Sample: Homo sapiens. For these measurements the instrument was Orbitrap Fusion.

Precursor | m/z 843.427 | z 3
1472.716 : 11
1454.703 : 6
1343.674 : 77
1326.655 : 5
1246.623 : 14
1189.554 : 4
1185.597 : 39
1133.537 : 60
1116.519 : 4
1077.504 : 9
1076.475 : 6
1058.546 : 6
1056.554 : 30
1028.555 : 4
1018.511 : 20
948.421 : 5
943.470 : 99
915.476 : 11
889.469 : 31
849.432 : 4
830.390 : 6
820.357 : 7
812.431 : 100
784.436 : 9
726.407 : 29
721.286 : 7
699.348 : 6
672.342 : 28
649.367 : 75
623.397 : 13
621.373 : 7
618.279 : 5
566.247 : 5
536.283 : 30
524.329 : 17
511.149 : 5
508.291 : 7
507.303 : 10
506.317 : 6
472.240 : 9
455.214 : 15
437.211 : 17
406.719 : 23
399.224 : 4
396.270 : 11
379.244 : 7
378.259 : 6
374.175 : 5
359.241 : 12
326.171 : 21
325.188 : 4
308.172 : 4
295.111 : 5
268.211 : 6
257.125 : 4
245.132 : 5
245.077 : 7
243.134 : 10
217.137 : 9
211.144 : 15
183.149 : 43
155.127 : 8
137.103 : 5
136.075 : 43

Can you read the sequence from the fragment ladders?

The precursor, m/z 843.427 with charge state 3+, has neutral mass 2527.259 Da.

y ions read from the C-terminal end; the starting point is water plus a proton (19.018):
y1 155.127: +136.109 = K(+8.01)
y2 268.211: +113.084 = L/I
y3 396.270: +128.059 = Q
y4 524.329: +128.059 = Q
y5 623.397: +99.068 = V
y6 726.407: +103.010 = C
y7 889.469: +163.062 = Y
y8 1018.511: +129.042 = E
y9 1133.537: +115.026 = D
y10 1246.623: +113.086 = L/I
y11 1343.674: +97.051 = P
y12 1472.716: +129.042 = E
Mass difference, last y ion to MH+: 1055.55 = a gap, left open

b fragments, read from the N-terminus, starting with one proton (1.007):
b? 308.172: +307.165 = a gap, left open
b? 437.211: +129.039 = E
b? 536.283: +99.072 = V
b? 649.367: +113.084 = L/I
b? 812.431: +163.064 = Y
b? 943.470: +131.039 = M
b? 1056.554: +113.084 = L/I
b? 1185.597: +129.043 = E

Putting the steps together: {307.165}EVLYMLEPLDEYCVQQLK[Label:13C(6)15N(2)]. This is not a full sequence. L is written for L/I.

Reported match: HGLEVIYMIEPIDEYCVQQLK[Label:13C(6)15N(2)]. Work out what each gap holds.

307.165 Da is HGL, whose residues add up to 307.164.
Calculated mass 2527.258 Da; observed 2527.259 Da.

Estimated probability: 0.99
Matched peaks: 136.075: imm(Y); 155.127: y(1); 183.149: internal PI-CO; 211.144: internal PI; 217.137: internal MI-CO; 243.134: internal LE; 245.077: internal DE; 245.132: internal MI; 257.125: internal QQ; 268.211: y(2); 295.111: internal YM; 308.172: b(3); 325.188: b(6) 2+; 326.171: internal PID; 374.175: internal MIE; 378.259: y(3)-H2O; 379.244: y(3)-NH3; 396.270: y(3); 399.224: internal GLEV; 406.719: b(7) 2+; 437.211: b(4); 455.214: internal EPID; 472.240: b(8) 2+; 506.317: y(4)-H2O; 507.303: y(4)-NH3; 508.291: a(5); 511.149: internal DEYC; 524.329: y(4); 536.283: b(5); 618.279: internal PIDEY; 621.373: a(6); 623.397: y(5); 649.367: b(6); 672.342: y(11) 2+; 721.286: internal PIDEYC; 726.407: y(6); 784.436: a(7); 812.431: b(7); 889.469: y(7); 915.476: a(8); 943.470: b(8); 1018.511: y(8); 1028.555: a(9); 1056.554: b(9); 1116.519: y(9)-NH3; 1133.537: y(9); 1185.597: b(10); 1246.623: y(10); 1326.655: y(11)-NH3; 1343.674: y(11); 1454.703: y(12)-H2O; 1472.716: y(12)